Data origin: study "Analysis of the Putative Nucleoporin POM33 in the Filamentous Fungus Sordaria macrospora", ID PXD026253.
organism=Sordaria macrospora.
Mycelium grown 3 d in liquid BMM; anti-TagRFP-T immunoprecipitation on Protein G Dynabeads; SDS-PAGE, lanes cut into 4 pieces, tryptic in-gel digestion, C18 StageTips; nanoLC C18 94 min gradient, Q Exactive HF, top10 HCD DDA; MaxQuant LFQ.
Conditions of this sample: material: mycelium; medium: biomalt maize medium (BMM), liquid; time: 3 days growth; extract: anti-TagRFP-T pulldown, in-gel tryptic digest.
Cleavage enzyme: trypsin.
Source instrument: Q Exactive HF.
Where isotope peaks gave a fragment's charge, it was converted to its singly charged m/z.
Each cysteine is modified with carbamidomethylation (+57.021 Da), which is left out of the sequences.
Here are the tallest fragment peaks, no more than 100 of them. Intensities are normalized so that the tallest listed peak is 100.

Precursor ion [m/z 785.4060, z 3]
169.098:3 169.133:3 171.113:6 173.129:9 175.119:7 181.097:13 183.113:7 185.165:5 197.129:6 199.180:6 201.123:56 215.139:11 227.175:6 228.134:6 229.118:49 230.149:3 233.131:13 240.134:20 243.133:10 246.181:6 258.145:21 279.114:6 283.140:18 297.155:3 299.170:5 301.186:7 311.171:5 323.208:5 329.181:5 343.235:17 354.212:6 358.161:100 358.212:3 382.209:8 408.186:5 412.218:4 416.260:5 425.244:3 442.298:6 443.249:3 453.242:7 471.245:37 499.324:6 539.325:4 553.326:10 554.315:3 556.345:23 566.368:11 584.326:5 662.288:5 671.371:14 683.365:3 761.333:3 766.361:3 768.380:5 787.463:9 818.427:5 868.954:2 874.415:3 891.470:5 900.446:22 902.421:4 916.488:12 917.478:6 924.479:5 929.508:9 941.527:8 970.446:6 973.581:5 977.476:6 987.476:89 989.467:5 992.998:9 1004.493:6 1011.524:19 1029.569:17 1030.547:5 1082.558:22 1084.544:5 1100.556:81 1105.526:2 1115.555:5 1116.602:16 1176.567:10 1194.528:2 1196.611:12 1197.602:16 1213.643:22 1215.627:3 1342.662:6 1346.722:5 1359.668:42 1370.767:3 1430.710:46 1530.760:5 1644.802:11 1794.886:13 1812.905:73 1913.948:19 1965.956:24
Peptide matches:
#1 LSGIATPANVAYNASELEHQLR | probable
Modified residues: none
Mass error: -2.7 ppm
Explained intensity: 27%
Backbone bonds with an ion: 10 of 21
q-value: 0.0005
Fragment assignments: 201.12 (b_2) | 1430.71 (b_15) | 1359.67 (y_11) | 1965.96 (y_18-H2O) | 1082.56 (y_9) | 258.15 (b_3) | 240.13 (b_3-H2O) | 1011.52 (y_8) | 283.14 (PAN internal) | 1794.89 (y_16-NH3) | 1196.61 (y_10) | 553.33 (y_4) | 173.13 (a_2) | 382.21 (PANV internal) | 183.11 (b_2-H2O) | 453.24 (PANVA internal) | 175.12 (y_1) | 329.18 (SGIA internal) | 924.48 (y_7) | 416.26 (y_3) | 230.15 (a_3)